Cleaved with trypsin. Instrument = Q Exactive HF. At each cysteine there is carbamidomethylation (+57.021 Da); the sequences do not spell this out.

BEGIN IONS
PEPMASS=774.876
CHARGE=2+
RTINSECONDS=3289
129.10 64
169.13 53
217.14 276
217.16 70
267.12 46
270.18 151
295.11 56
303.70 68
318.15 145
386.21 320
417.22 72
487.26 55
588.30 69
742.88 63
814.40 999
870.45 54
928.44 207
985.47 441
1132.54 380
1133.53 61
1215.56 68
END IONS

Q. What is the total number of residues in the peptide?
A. A total of 15 residues.

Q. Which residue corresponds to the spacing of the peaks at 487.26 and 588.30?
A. The gap equals 101.04 and corresponds to threonine (T), which has a residue mass of 101.05.

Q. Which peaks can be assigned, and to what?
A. 129.10 -> a2, 267.12 -> internal M(+15.99)F-CO, 270.18 -> b3, 295.11 -> internal M(+15.99)F, 318.15 -> internal GIM(+15.99), 386.21 -> y4, 417.22 -> b4, 487.26 -> y5, 588.30 -> y6, 742.88 -> precursor-CH4SO^2, 814.40 -> y8, 928.44 -> y9, 985.47 -> y10, 1132.54 -> y11

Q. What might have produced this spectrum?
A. VGIM(+15.99)FGNPETTPGGR
Confidence: 99%

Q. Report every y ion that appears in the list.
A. y4, y5, y6, y8, y9, y10 and y11.

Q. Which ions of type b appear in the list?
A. b3 and b4.